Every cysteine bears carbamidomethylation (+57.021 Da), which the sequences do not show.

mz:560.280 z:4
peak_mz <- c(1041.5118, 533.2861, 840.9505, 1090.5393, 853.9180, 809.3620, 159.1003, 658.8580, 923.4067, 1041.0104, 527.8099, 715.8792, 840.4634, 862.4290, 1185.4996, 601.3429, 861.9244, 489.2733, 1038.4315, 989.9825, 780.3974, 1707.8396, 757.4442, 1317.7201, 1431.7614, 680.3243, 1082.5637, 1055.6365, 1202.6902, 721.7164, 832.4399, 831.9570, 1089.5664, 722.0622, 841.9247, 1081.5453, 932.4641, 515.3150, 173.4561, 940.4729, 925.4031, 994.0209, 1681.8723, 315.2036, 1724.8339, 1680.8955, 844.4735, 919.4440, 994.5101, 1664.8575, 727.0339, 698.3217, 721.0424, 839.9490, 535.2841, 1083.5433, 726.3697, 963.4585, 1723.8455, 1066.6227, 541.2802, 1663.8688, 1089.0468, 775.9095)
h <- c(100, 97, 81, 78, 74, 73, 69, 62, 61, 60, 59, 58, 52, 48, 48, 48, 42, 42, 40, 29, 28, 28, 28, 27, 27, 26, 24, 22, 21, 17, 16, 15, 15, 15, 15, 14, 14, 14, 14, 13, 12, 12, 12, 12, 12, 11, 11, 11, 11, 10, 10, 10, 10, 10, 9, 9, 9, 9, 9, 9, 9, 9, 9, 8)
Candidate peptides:
1) IMDRM(ox)ENDFLPSLELSRR, probability 0.99
Molecular formula: C94H156N28O31S2
Bond coverage: 12 of 17
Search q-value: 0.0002
Protein's organism: Mus musculus
Observed mass: 2237.091 Da
Order taken from the database: I1-R4, L10-P11, L13-E14
Peak assignments: 159.1003 z_1 | 315.2036 z_2 | 515.3150 z_4 | 527.8099 z_9^2 | 533.2861 c_4 | 601.3429 z_10^2 | 658.8580 z_11^2 | 680.3243 c_5 | 698.3217 c_11^2 | 715.8792 z_12^2 | 757.4442 z_6 | 780.3974 z_13^2 | 809.3620 c_6 | 844.4735 z_7 | 853.9180 z_14^2 | 919.4440 c_15^2 | 923.4067 c_7 | 1038.4315 c_8 | 1041.0104 c_17^2 | 1041.5118 c_17^2 isotope | 1185.4996 c_9 | 1202.6902 z_10+1 | 1317.7201 z_11+1 | 1431.7614 z_12+1 | 1707.8396 z_14+1

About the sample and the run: The sample material stems from Mus musculus. Sample details: run type: fraction series; strain: C57BL/6; material: hippocampus; extract: synaptosome fraction; treatment: DSSO cross-linking; fraction: SCX fraction 19. Proteins were proteolysed with trypsin. Recorded with ETD fragmentation (instrument: LTQ Orbitrap Elite).